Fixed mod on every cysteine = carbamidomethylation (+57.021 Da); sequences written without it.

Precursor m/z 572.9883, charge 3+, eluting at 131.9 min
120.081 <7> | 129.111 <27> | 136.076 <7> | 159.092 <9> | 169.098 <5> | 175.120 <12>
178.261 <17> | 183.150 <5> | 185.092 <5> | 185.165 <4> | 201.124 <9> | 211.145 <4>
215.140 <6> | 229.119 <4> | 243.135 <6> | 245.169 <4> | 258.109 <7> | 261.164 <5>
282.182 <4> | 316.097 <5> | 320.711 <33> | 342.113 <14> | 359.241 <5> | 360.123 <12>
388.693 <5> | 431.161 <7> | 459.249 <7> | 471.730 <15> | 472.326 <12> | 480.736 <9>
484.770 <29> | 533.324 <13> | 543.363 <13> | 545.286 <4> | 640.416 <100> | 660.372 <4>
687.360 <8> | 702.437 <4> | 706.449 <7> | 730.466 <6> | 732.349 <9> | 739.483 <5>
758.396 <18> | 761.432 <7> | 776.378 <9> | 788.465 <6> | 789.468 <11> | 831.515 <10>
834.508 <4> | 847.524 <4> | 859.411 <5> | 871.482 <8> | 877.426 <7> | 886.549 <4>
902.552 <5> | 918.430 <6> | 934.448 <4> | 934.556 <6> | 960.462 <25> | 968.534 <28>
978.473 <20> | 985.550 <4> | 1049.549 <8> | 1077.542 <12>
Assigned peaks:
640.416,y6
320.711,y6++
960.462,b8-H2O
978.473,b8
543.363,y5
1077.542,b9
175.120,y1
472.326,y4
776.378,b6
201.124,TV internal
480.736,b8-H2O++
1049.549,a9
877.426,b7
120.081,F immonium
859.411,b7-H2O
183.150,PL-CO internal
388.693,b6++
359.241,y3
169.098,PA internal
739.483,y7
211.145,PL internal
282.182,PAL internal
229.119,LD internal
Peptide candidates:
  M(ox)FRPLDTTVPALAIR [0.99]
Theoretical neutral mass: 1715.9393 Da | Share of listed intensity explained: 46% | Backbone bonds with an ion: 8 of 14 | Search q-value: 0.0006 | Source protein: Hypothetical conserved protein (RHE_PD00325, Q8KKQ6) | Observed mass: 1715.943 Da
Apparently also in the isolation window: ETM(ox)AADIPLAIDHFR (3+, m/z 572.62): y3 459.249, y5 687.360, y6 758.396, y7 871.482, y8 968.534

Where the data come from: Taxonomy: Rhizobium etli CFN 42. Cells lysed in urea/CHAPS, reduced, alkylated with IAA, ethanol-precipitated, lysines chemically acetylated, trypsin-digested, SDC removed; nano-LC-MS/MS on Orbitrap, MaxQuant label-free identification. Recorded for this sample: strain: CFN42; material: free-living cells; setting: free-living culture; time: 6 h growth; medium: minimal medium with ammonium chloride and succinate. Protease used: trypsin. Data were collected with HCD fragmentation on LTQ.